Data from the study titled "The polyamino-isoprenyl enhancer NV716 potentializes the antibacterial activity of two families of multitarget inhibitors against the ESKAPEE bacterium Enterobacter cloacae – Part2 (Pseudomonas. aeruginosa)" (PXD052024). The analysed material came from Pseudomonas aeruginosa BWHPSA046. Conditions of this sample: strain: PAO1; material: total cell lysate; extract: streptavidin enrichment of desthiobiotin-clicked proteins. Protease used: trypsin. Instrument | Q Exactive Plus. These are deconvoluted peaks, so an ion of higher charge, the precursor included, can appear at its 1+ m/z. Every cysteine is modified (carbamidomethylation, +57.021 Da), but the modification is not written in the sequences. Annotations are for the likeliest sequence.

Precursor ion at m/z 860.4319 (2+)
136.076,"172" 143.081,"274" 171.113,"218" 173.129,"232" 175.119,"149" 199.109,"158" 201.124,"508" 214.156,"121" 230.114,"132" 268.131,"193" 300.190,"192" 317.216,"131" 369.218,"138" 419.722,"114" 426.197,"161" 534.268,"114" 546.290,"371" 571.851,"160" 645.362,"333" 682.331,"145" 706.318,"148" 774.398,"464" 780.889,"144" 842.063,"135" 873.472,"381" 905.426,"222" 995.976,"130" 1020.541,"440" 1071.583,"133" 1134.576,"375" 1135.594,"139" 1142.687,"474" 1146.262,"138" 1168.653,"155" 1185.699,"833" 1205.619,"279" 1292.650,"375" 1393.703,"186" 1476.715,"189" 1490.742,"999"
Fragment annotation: 143.081 (b2+) | 171.113 (int(PT-CO)) | 199.109 (int(PT)) | 230.114 (b3+) | 546.290 (y5+) | 645.362 (y6+) | 774.398 (y7+) | 780.889 (y15-NH3++) | 873.472 (y8+) | 1020.541 (y9+) | 1134.576 (y10+) | 1205.619 (y11+) | 1292.650 (y12+) | 1393.703 (y13+) | 1490.742 (y14+)
Possible sequences:
* AASPTSANFVEVGQS(fo)VK [0.85]
* something unlisted [0.15]
Molecular formula: C74H118N20O27; Mass error: +1.0 ppm; Matched intensity: 50%; Cleavages seen: 11 of 16; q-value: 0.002; Source protein: Biotin carboxyl carrier protein of acetyl-CoA carboxylase (accB, P37799); Location: 94-110; Taxon: Pseudomonas aeruginosa; Observed mass: 1718.849 Da